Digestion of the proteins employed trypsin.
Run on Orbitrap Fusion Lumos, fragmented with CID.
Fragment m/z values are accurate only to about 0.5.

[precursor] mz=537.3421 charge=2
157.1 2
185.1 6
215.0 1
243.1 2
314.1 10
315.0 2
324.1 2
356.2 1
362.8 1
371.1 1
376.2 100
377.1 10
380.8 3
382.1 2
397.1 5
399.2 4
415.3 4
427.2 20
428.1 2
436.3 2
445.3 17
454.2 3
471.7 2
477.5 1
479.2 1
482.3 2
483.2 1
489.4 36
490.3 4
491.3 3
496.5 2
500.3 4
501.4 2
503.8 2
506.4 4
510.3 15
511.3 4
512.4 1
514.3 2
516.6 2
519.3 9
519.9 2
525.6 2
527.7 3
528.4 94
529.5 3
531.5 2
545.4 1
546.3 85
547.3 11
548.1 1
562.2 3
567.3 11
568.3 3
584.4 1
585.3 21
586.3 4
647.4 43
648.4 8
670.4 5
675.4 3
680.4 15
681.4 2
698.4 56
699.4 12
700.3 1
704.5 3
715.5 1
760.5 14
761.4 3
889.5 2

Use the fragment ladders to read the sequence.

The uncharged mass of the precursor at m/z 537.3421 (2+) is 1072.670 Da.

y series, read from the C-terminus, beginning at water plus a proton (19.018):
y1 376.2: +357.2 = K(+229.16)
y2 489.4: +113.2 = L/I
y3 546.3: +56.9 = G
y4 647.4: +101.1 = T
y5 760.5: +113.1 = L/I
y6 889.5: +129.0 = E
Step from the last y ion to MH+: 184.2 = a gap consistent with A + L/I, or P + S

b ladder, read from the N-terminal end, beginning with a proton (1.007):
b2 185.1: +184.1 = a gap consistent with A + L/I, or P + S
b3 314.1: +129.0 = E
b4 427.2: +113.1 = L/I
b6 585.3: +158.1 = a gap consistent with A + S, or G + T
b7 698.4: +113.1 = L/I
The gap from the last b ion to the whole peptide (MH+, less water) is 357.3, which corresponds to K(+229.16)

From these steps alone: {184.1}ELTGLK(+229.16). L = Leu or Ile.

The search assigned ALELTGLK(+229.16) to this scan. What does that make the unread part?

- AL: calculated 184.121, observed 184.1
The peptide's calculated mass is 1072.670 Da.

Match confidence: almost certain, 99%
Peak assignments:
m/z 376.2: y1+ +K(+229.16)
m/z 489.4: y2+ +L
m/z 546.3: y3+ +G
m/z 647.4: y4+ +T
m/z 760.5: y5+ +L
m/z 380.8: y5++
m/z 889.5: y6+ +E
m/z 445.3: y6++
m/z 185.1: b2+ +AL
m/z 314.1: b3+ +E
m/z 427.2: b4+ +L
m/z 585.3: b6+ +TG
m/z 698.4: b7+ +L
m/z 510.3: b5-H2O+
m/z 567.3: b6-H2O+
m/z 680.4: b7-H2O+
m/z 157.1: a2+
m/z 399.2: a4+
m/z 500.3: a5+
m/z 670.4: a7+
m/z 377.1: y1+ M+1
m/z 428.1: b4+ M+1
m/z 490.3: y2+ M+1
m/z 511.3: b5-H2O+ M+1
m/z 547.3: y3+ M+1
m/z 568.3: b6-H2O+ M+1
m/z 586.3: b6+ M+1
m/z 648.4: y4+ M+1
m/z 681.4: b7-H2O+ M+1
m/z 699.4: b7+ M+1
m/z 761.4: y5+ M+1